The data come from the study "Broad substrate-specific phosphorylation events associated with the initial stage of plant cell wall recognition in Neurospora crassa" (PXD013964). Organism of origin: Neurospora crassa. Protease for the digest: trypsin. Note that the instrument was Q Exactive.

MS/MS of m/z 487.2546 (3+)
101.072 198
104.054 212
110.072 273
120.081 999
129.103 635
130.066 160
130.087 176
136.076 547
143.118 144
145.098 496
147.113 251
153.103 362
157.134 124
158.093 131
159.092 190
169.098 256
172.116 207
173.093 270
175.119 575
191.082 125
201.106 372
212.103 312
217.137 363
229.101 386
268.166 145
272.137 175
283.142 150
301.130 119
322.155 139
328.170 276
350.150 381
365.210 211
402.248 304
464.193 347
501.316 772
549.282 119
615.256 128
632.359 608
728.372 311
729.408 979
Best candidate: YWNPAVPMVINR - secure
PTMs: none | Calculated monoisotopic mass: 1458.7442 Da | Share of listed intensity explained: 60% | Backbone bonds with an ion: 7 of 11 | Precursor neutral mass: 1458.742 Da
Matched peaks: immonium M = 104.054; immonium Y = 136.076; y1-NH3 = 158.093; immonium W = 159.092; int(PA) = 169.098; y1 = 175.119; int(PM-CO) = 201.106; int(NP) = 212.103; int(PM) = 229.101; int(PAV) = 268.166; y2-NH3 = 272.137; int(NPA) = 283.142; int(WN) = 301.130; a2 = 322.155; int(VPM) = 328.170; b2 = 350.150; y6 2+ = 365.210; y3 = 402.248; b3 = 464.193; y4 = 501.316; b5-NH3 = 615.256; y5 = 632.359; y6 = 729.408